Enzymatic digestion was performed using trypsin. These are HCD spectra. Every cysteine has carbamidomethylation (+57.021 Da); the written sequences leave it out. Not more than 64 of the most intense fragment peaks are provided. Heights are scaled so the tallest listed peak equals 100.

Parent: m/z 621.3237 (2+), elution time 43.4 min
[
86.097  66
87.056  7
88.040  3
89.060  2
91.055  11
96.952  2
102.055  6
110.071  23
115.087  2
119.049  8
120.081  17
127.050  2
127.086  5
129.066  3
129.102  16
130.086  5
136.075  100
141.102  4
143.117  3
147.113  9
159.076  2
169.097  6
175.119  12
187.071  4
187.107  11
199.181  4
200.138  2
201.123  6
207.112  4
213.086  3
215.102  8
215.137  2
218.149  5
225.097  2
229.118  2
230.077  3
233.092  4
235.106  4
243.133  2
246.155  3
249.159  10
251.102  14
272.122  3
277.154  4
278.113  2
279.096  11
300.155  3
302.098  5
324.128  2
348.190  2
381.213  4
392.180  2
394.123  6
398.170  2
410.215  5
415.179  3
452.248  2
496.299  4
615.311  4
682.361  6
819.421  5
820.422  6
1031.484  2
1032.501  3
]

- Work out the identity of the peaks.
  147.113 → y1 +K
218.149 → y2 +A
381.213 → y3 +Y
452.248 → y4 +A
615.311 → y5 +Y
215.102 → b2 +VD
272.122 → b3 +G
129.102 → y1-H2O
130.086 → y1-NH3
200.138 → y2-H2O
201.123 → y2-NH3
187.107 → a2
159.076 → int GE-CO
187.071 → int GE
207.112 → int YA-CO
215.137 → int EL-CO
235.106 → int YA
243.133 → int EL
249.159 → int IY-CO
277.154 → int IY
300.155 → int GEL
302.098 → int DGE
348.190 → int IYA
398.170 → int YAY
415.179 → int DGEL
86.097 → L/I immonium
88.040 → D immonium
102.055 → E immonium
136.075 → Y immonium

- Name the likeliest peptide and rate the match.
  VDGELIYAYAK [0.99]

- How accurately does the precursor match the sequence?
  With a calculated m/z of 621.3243, the error comes to -0.9 ppm.